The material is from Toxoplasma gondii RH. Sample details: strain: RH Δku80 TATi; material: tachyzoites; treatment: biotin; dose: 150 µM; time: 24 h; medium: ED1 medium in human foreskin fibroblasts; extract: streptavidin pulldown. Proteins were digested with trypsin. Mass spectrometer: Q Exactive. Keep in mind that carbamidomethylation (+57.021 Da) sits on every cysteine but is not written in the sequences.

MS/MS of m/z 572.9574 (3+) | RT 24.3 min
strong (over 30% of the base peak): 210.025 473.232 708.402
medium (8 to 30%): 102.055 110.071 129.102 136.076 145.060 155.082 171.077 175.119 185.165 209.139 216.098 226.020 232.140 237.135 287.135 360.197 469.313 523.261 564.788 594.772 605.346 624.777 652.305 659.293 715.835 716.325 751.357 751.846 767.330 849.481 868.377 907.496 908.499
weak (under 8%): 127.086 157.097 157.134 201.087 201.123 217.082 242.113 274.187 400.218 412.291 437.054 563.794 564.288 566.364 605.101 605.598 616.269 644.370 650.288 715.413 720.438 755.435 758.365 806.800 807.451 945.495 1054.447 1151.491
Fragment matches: 175.119 -> y1 +R | 232.140 -> y2 +G | 360.197 -> y3 +Q | 523.261 -> y4 +Y | 652.305 -> y5 +E | 767.330 -> y6 +D | 868.377 -> y7 +T | 1054.447 -> y9 +GE | 1151.491 -> y10 +P | 624.777 -> y11^2 +P | 412.291 -> b4 | 469.313 -> b5 +G | 566.364 -> b6 +P | 720.438 -> b8 +PG | 849.481 -> b9 +E | 616.269 -> y11-NH3^2 | 102.055 -> imm. E | 136.076 -> imm. Y
Sequence: KVLAGPPGETDEYQGR
Posterior probability: 99%
Molecular formula: C74H117N21O26
Bond coverage: 12 of 15
Taxon: Toxoplasma gondii
Neutral mass: 1715.850 Da
Order not fixed by the main ion series: K1-A4